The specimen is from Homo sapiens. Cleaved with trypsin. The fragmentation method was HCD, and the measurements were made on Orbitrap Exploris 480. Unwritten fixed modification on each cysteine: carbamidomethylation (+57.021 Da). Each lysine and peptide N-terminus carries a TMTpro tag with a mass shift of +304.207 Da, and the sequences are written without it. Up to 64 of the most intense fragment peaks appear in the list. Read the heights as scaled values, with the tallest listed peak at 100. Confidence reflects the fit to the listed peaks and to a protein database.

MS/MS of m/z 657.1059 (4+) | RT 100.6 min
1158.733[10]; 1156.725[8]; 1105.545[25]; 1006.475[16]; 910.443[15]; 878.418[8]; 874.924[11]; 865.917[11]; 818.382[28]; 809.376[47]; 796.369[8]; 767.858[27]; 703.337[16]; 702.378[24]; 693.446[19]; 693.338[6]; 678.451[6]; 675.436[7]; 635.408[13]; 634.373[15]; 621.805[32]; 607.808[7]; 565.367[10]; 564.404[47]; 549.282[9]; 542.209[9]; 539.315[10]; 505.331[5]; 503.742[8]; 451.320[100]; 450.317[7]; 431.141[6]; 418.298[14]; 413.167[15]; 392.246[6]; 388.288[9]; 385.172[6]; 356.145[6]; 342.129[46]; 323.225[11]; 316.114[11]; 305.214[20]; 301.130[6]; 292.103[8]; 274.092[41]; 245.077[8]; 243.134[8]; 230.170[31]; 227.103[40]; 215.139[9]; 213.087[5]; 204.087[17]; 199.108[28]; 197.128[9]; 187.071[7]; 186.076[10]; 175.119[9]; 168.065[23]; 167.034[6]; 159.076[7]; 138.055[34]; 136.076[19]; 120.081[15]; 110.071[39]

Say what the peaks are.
{"y1 +K": 451.320, "y2 +L": 564.404, "y3 +E": 693.446, "b2 +ED": 549.282, "b4 +GS": 693.338, "b6 +GQ": 878.418, "b7 +Q": 1006.475, "b8 +V": 1105.545, "b9(2+) +H": 621.805, "b10(2+) +Y": 703.337, "b11(2+) +E": 767.858, "b12(2+) +T": 818.382, "b13(2+) +L": 874.924, "b14(2+) +A": 910.443, "y3-18": 675.436, "b12-18(2+)": 809.376, "b13-18(2+)": 865.917, "int. TL-18": 197.128, "int. TL": 215.139, "int. LE": 243.134, "int. HY": 301.130, "H immonium": 110.071, "Y immonium": 136.076, "whole tag": 305.214}

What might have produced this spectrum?
EDGSGQQVHYETLALELK
Est. probability: 0.99
Alternative assignments: none

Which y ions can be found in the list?
y1, y2 and y3.

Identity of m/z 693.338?
The signal at m/z 693.338 corresponds to b4, namely the first 4 residues (EDGS), charge 1+.

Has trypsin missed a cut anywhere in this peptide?
The peptide contains none.

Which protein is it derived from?
Nesprin-2 (SYNE2, Q8WXH0), residues 4559 to 4576.